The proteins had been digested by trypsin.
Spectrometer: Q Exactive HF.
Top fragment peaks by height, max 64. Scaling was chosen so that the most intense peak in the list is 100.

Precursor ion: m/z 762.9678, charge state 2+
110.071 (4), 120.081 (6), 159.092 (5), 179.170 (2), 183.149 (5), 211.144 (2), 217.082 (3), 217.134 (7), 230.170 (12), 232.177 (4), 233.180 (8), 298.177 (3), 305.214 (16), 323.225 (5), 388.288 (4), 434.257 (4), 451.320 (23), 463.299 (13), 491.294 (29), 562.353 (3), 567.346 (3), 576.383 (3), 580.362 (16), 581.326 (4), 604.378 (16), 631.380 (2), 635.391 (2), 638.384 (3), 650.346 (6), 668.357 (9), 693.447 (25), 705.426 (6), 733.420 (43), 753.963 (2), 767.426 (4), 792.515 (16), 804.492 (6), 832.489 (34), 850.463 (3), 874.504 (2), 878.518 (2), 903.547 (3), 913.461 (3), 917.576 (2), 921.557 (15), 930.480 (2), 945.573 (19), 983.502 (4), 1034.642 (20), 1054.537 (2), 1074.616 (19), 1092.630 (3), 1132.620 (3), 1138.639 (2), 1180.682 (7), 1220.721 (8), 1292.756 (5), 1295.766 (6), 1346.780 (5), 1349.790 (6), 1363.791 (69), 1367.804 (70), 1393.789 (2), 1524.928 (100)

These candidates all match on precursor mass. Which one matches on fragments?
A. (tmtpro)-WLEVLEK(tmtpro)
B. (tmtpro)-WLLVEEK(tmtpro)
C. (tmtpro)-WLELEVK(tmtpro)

Best fit: A
The b and y ion matches total 12 for A, 8 for B and 8 for C.

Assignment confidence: secure, 99%
Peaks accounted for: 451.320 (y1); 580.362 (y2); 693.447 (y3); 792.515 (y4); 921.557 (y5); 1034.642 (y6); 491.294 (b1); 604.378 (b2); 733.420 (b3); 832.489 (b4); 945.573 (b5); 1074.616 (b6); 562.353 (y2-H2O); 903.547 (y5-H2O); 463.299 (a1); 576.383 (a2); 705.426 (a3); 804.492 (a4); 917.576 (a5); 753.963 (parent-H2O++); 1524.928 (parent); 159.092 (imm. W); 305.214 (intact tag)